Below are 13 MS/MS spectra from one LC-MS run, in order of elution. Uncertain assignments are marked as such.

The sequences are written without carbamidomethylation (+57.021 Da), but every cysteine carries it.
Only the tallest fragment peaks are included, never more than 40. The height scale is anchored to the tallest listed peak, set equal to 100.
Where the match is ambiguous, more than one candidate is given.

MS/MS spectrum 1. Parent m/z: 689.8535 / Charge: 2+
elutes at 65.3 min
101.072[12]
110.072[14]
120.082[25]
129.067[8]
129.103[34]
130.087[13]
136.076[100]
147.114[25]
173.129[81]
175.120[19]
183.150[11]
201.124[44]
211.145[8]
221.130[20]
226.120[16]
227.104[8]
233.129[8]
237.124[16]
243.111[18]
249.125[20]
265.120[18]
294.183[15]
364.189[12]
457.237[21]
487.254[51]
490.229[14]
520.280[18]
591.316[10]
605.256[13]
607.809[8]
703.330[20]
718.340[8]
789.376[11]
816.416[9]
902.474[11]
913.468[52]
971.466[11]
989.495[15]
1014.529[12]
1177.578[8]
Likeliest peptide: SIYTPLSEPNEK via the M+1 peak [0.99]
Chemical formula: C61H96N14O22
Organism: Candida albicans
Measured neutral mass: 1377.692 Da (M+1 peak)
Ions assigned: y(1)-H2O 129.103 | y(1)-NH3 130.087 | Imm-Y 136.076 | y(1) 147.114 | a(2) 173.129 | internal PL-CO 183.150 | b(2) 201.124 | internal PL 211.145 | internal EP 227.104 | internal YT-CO 237.124 | internal YT 265.120 | b(3) 364.189 | y(8) 2+ 457.237 | y(4) 487.254 | y(6) 703.330 | y(7) 816.416 | y(8) 913.468 | y(10) 1177.578

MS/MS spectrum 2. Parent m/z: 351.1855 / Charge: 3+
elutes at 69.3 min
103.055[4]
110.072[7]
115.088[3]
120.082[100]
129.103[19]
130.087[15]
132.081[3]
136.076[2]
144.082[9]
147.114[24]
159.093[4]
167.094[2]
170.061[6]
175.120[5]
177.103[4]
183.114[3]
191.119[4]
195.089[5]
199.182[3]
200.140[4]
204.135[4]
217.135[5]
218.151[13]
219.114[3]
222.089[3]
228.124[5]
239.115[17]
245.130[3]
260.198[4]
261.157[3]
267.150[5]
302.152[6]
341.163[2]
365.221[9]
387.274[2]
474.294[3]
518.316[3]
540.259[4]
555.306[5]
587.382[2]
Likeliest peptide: THPFGFFAK [0.99]
Chemical formula: C53H70N12O11
Organism: Candida albicans
Measured neutral mass: 1050.535 Da
Ions assigned: Imm-H 110.072 | Imm-F 120.082 | y(1)-H2O 129.103 | y(1)-NH3 130.087 | y(1) 147.114 | y(3) 2+ 183.114 | internal FA-CO 191.119 | y(2)-H2O 200.140 | internal PF-CO 217.135 | y(2) 218.151 | internal FA 219.114 | b(2) 239.115 | internal PF 245.130 | internal PFG 302.152 | y(3) 365.221 | b(5) 540.259

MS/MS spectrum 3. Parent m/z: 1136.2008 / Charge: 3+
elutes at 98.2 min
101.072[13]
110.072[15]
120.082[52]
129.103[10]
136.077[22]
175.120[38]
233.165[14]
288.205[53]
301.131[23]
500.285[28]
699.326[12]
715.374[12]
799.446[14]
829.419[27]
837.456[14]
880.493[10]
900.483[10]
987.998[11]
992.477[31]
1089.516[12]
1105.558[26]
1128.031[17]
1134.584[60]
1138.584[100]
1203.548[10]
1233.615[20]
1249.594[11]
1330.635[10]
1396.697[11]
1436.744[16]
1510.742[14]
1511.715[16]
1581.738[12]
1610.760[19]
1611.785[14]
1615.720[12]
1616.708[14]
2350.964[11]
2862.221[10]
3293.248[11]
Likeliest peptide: IFSQQFHSNNSSGFGNAANYQLYNSQPDLR via the M+2 peak [0.75] or IFSQQFHSNNSSGFGN[Deamidated]AANYQLYNSQPDLR via the M+1 peak [0.05] or IFSQQFHSNNSSGFGNAAN[Deamidated]YQLYNSQPDLR via the M+1 peak [0.05]
Deamidation and a 13C precursor both add about 1 Da.
Measured neutral mass: 3405.581 Da (M+2 peak)
Ions assigned (best match): Imm-Q 101.072 | Imm-H 110.072 | Imm-F 120.082 | Imm-Y 136.077 | y(1) 175.120 | a(2) 233.165 | y(2) 288.205 | y(4) 500.285 | y(6) 715.374 | y(7) 829.419 | y(8) 992.477 | b(9) 1089.516 | y(9) 1105.558 | b(10) 1203.548 | y(10) 1233.615 | y(11) 1396.697 | y(12) 1510.742 | b(14) 1581.738 | b(29) 2+ 1615.720

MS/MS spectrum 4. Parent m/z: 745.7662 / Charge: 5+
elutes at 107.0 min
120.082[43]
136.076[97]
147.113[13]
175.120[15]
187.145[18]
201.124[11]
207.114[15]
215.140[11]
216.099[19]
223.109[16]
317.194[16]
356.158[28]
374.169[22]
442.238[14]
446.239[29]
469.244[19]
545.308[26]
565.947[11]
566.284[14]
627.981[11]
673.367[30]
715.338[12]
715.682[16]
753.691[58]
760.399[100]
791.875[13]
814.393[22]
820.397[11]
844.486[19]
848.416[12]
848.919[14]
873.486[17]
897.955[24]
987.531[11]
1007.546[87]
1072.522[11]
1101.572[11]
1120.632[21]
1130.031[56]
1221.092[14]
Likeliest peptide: GRLDSYENHQRPELVSFDDISYNNLSQVEAAR via the M+2 peak [0.98]
Chemical formula: C159H244N48O56
Organism: Candida albicans
Measured neutral mass: 3723.795 Da (M+2 peak)
Ions assigned: Imm-F 120.082 | Imm-Y 136.076 | y(1) 175.120 | internal IS 201.124 | internal SQ 216.099 | y(3) 317.194 | b(4) 442.238 | y(4) 446.239 | y(5) 545.308 | b(14) 3+ 565.947 | b(14) 3+ iso1 566.284 | b(16) 3+ 627.981 | y(6) 673.367 | b(19) 3+ 753.691 | y(7) 760.399 | b(13) 2+ 791.875 | b(21) 3+ 820.397 | b(14) 2+ 848.416 | b(14) 2+ iso1 848.919 | y(8) 873.486 | b(15) 2+ 897.955 | y(9) 987.531 | b(18) 2+ 1072.522 | y(10) 1101.572 | b(19) 2+ 1130.031 | b(21)-H2O 2+ 1221.092

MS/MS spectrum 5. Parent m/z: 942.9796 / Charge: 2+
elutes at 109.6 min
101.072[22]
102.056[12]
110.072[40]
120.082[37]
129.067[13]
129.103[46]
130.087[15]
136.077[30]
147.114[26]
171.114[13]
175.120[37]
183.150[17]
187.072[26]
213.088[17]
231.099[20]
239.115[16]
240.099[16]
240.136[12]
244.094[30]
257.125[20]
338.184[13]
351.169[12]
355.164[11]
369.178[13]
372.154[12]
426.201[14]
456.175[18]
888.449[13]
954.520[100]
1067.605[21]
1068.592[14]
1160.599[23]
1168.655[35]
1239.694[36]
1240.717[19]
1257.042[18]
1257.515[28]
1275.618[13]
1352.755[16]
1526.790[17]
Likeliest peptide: AGDQCLATLPGEIFVHR via the M+1 peak [0.99]
Chemical formula: C82H130N24O25S
Organism: Candida albicans
Measured neutral mass: 1883.945 Da (M+1 peak)
Ions assigned: a(2) 101.072 | Imm-E 102.056 | Imm-H 110.072 | Imm-F 120.082 | b(2) 129.067 | y(1) 175.120 | internal GE 187.072 | b(3) 244.094 | b(4) 372.154 | y(8) 954.520 | y(9) 1067.605 | y(10) 1168.655 | y(11) 1239.694

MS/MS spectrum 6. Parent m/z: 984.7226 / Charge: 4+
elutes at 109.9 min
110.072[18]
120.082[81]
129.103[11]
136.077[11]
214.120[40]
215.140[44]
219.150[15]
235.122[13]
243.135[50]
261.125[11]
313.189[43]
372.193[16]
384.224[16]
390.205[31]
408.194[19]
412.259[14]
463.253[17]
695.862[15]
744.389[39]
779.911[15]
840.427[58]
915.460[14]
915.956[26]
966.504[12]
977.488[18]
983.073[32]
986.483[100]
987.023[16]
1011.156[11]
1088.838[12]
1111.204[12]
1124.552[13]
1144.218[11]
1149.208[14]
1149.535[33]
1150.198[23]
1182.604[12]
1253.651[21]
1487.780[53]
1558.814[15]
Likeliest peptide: ELFVNANDGSNEGIYHESKPFFSVQFHPESTPGPR via the M+2 peak [0.65] or ELFVN[Deamidated]ANDGSNEGIYHESKPFFSVQFHPESTPGPR via the M+1 peak [0.05] or ELFVNAN[Deamidated]DGSNEGIYHESKPFFSVQFHPESTPGPR via the M+1 peak [0.05] or ELFVNANDGSN[Deamidated]EGIYHESKPFFSVQFHPESTPGPR via the M+1 peak [0.05]
Deamidation and a 13C precursor both add about 1 Da.
Organism: Candida albicans
Measured neutral mass: 3934.861 Da (M+2 peak)
Ions assigned (best match): Imm-H 110.072 | Imm-F 120.082 | Imm-Y 136.077 | a(2) 215.140 | b(2) 243.135 | internal SKP 313.189 | y(7) 2+ 372.193 | b(3) 390.205 | y(8) 840.427 | y(16) 2+ 915.460 | y(16) 2+ iso1 915.956 | y(9) 977.488 | y(27) 3+ 1011.156 | y(10) 1124.552 | y(31) 3+ 1149.208 | y(31) 3+ iso1 1149.535

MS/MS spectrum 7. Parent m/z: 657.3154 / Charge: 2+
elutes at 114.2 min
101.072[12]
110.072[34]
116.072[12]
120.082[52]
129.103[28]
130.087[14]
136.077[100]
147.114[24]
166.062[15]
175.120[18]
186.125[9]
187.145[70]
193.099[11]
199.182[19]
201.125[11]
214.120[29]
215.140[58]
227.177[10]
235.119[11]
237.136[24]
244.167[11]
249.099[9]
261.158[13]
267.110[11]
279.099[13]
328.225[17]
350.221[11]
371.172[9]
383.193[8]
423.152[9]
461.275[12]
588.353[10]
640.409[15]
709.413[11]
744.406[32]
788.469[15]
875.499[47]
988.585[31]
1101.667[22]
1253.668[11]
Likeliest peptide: SGYDFPWSLNK [0.90]
Chemical formula: C62H84N14O18
Organism: Candida albicans
Measured neutral mass: 1312.616 Da
Ions assigned: Imm-F 120.082 | y(1)-H2O 129.103 | y(1)-NH3 130.087 | Imm-Y 136.077 | y(1) 147.114 | y(2) 261.158 | internal PWS 371.172 | b(4) 423.152 | y(4) 461.275 | y(6) 744.406

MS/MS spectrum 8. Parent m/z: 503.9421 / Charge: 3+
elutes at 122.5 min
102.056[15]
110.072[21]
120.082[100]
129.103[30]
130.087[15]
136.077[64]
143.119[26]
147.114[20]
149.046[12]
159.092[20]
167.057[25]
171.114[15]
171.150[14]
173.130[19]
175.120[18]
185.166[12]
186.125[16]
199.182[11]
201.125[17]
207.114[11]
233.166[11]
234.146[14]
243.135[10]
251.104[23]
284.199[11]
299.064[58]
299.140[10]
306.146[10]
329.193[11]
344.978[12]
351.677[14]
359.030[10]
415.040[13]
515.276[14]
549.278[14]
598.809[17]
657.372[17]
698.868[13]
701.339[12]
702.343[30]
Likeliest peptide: LSLVGVFDPQVGTR with a sodium ion in place of a proton (+21.982 Da) (unlocalised) [0.40] or something else [0.60]
Measured neutral mass: 1508.804 Da
Ions assigned: Imm-F 120.082 | a(2) 173.130 | y(1) 175.120 | b(2) 201.125 | y(6) 2+ 329.193 | y(10) 2+ 549.278 | y(11) 2+ 598.809 | y(6) 657.372 | y(13) 2+ 698.868

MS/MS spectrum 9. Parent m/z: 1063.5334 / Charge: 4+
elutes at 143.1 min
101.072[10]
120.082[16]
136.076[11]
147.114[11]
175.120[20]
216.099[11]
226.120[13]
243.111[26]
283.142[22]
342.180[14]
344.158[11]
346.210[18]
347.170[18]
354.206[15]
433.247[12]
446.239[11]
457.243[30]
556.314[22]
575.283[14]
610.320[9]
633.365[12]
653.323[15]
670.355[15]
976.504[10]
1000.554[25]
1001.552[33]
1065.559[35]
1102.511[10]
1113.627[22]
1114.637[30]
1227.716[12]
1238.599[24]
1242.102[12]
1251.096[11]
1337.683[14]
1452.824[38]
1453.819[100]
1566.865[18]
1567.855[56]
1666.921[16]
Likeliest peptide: QGSHATLFSSPQTGLFHNEYLTTPQGLVDFSQQSLSQAK via the M+1 peak [0.50] or QGSHATLFSSPQTGLFHN[Deamidated]EYLTTPQGLVDFSQQSLSQAK [0.05] or something else [0.45]
Deamidation and a 13C precursor both add about 1 Da.
Measured neutral mass: 4250.104 Da (M+1 peak)
Ions assigned (best match): a(1) 101.072 | Imm-F 120.082 | Imm-Y 136.076 | y(1) 147.114 | y(3) 346.210 | y(4) 433.247 | y(6) 633.365 | y(9) 976.504 | y(11) 1238.599 | b(23)-NH3 2+ 1251.096 | y(12) 1337.683

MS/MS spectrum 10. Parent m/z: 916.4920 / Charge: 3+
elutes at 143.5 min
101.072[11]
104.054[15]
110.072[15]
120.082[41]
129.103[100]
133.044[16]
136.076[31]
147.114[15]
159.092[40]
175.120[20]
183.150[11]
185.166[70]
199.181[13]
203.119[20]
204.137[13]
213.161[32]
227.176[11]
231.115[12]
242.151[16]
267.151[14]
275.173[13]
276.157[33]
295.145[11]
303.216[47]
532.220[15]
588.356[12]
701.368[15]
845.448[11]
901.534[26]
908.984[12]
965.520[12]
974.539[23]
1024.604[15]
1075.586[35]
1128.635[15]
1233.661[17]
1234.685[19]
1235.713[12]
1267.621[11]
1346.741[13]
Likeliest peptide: LLKPGEIGLTSMCIGSGMGAASILIKE via the M+1 peak [0.60] or something else [0.40]
Measured neutral mass: 2746.454 Da (M+1 peak)
Ions assigned: Imm-M 104.054 | Imm-C(cam) 133.044 | a(2) 199.181 | b(2) 227.176 | y(2) 276.157 | y(9) 901.534 | y(13) 1233.661 | y(14) 1346.741

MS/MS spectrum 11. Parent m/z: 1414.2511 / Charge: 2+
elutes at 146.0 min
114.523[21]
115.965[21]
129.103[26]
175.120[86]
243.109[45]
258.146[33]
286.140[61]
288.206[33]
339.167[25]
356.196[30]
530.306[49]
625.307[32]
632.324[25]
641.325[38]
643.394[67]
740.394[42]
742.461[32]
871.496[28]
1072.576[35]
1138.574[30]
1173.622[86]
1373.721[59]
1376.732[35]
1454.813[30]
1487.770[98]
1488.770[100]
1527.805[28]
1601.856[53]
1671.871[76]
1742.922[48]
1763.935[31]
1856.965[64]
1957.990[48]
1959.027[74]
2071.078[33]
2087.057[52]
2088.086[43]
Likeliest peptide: DGLLNQVQTNAAIN[Deamidated]SITSNEVLNQIR via the M+1 peak [0.65] or DGLLNQVQTNAAINSITSNEVLNQIR via the M+2 peak [0.10] or DGLLNQVQTN[Deamidated]AAINSITSNEVLNQIR via the M+1 peak [0.10]
Deamidation and a 13C precursor both add about 1 Da.
Organism: Candida albicans
Measured neutral mass: 2826.488 Da (M+1 peak)
Ions assigned (best match): y(1) 175.120 | internal NQ 243.109 | a(3) 258.146 | b(3) 286.140 | y(2) 288.206 | internal LNQ 356.196 | y(4) 530.306 | b(6) 641.325 | y(5) 643.394 | b(7) 740.394 | y(6) 742.461 | y(7) 871.496 | y(9) 1072.576 | y(10) 1173.622 | y(12) 1373.721 | y(13) 1488.770 | y(14) 1601.856 | y(18) 1959.027 | y(19) 2087.057

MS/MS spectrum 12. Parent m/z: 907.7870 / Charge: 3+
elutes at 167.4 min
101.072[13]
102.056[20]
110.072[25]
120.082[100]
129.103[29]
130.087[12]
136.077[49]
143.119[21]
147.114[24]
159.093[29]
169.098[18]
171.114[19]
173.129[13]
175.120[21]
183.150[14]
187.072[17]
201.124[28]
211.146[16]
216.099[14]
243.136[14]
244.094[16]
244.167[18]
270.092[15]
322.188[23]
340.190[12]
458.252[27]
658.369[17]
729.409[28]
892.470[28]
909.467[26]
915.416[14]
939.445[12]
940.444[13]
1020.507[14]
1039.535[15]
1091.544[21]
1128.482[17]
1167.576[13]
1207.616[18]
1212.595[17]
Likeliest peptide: GLLTVMNHMSVVDDPAFYASLPWR via the M+2 peak [0.55] or GLLTVMN[Deamidated]HMSVVDDPAFYASLPWR via the M+1 peak [0.35]
Deamidation and a 13C precursor both add about 1 Da.
Organism: Candida albicans
Measured neutral mass: 2720.339 Da (M+2 peak)
Ions assigned (best match): Imm-H 110.072 | Imm-F 120.082 | Imm-Y 136.077 | a(2) 143.119 | Imm-W 159.093 | internal PA 169.098 | b(2) 171.114 | internal TV-CO 173.129 | y(1) 175.120 | internal LP-CO 183.150 | internal TV 201.124 | internal LP 211.146 | y(3) 458.252 | y(5) 658.369 | b(7) 729.409 | y(7) 892.470 | y(8) 1039.535 | y(10) 1207.616

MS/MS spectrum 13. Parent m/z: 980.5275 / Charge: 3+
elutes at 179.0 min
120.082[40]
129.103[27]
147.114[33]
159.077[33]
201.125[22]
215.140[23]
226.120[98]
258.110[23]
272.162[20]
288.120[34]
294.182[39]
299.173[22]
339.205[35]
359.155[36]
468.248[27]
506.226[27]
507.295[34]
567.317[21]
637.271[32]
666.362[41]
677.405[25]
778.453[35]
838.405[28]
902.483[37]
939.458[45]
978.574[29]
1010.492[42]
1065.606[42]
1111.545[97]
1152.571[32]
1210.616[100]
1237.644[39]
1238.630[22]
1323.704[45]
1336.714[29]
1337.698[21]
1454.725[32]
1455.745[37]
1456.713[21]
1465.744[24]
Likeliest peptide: TGLTAGITSAESVVISDTGLSSLTGINVFK via the M+1 peak [0.90]
Chemical formula: C128H216N32O46
Organism: Candida albicans
Measured neutral mass: 2938.561 Da (M+1 peak)
Ions assigned: Imm-F 120.082 | y(1)-H2O 129.103 | y(1) 147.114 | b(2) 159.077 | b(3) 272.162 | internal SAE 288.120 | y(2) 294.182 | y(6) 2+ 339.205 | y(4) 507.295 | y(6) 677.405 | y(7) 778.453 | y(9) 978.574 | y(10) 1065.606

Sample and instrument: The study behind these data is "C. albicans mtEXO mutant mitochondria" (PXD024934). Organism(s): Candida albicans. Sample conditions: material: isolated mitochondria; extract: FASP trypsin digest. Protease: trypsin. Fragmentation by HCD; spectra measured on LTQ Orbitrap Elite.